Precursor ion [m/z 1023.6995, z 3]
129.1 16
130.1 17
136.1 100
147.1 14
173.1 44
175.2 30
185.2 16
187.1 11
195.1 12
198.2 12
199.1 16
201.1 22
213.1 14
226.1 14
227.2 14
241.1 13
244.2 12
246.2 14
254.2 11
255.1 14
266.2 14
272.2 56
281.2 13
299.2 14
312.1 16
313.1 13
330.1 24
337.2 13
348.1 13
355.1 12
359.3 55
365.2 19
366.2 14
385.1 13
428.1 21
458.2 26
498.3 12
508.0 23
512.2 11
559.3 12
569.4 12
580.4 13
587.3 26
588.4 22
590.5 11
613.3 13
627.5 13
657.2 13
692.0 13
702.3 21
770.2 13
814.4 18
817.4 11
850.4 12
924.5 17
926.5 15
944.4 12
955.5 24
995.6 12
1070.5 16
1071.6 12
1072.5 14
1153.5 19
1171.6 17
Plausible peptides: unknown

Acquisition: The analysed material came from Mus musculus. The spectra were recorded on Orbitrap Fusion Lumos. MS2 resolution: low (0.5 m/z tolerance).